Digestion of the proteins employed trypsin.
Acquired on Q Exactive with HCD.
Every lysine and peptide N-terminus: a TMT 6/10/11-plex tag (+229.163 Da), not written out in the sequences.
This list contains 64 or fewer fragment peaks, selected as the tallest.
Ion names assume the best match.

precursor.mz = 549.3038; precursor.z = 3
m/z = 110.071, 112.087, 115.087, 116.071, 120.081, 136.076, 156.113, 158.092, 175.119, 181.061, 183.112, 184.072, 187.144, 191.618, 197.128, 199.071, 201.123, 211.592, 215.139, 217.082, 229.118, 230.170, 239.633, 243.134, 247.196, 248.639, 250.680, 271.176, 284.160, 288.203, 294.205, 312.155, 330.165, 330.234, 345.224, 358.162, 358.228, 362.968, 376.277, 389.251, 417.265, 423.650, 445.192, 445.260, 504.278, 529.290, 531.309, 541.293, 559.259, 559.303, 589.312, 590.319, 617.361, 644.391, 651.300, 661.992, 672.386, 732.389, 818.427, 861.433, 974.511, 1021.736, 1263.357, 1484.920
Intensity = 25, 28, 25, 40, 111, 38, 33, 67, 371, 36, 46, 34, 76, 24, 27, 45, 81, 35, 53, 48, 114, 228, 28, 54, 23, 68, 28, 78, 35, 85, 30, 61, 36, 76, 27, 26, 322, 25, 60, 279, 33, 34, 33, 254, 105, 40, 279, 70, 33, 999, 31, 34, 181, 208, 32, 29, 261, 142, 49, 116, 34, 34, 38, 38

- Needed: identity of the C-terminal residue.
  Arginine, symbol R.

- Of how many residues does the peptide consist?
  12 residues.

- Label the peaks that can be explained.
  112.087 imm R-NH3
158.092 y1-NH3
175.119 y1
187.144 internal-TL-CO
197.128 internal-TL-H2O
199.071 internal-DT-H2O
201.123 internal-DL-CO
215.139 internal-TL
217.082 internal-DT
229.118 internal-DL
230.170 tag ion
243.134 internal-LE
271.176 y2-NH3
288.203 y2
312.155 internal-LDT-H2O
330.165 internal-LDT
330.234 a1
358.162 internal-LED
358.228 b1
389.251 y3
417.265 a2
445.192 internal-DLDT
445.260 b2
504.278 y4
531.309 a3
541.293 b3-H2O
559.303 b3
617.361 y5
644.391 a4
672.386 b4
732.389 y6
861.433 y7
974.511 y8

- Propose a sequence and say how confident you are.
  QSNILEDLDTLR
Estimated confidence: secure, 99%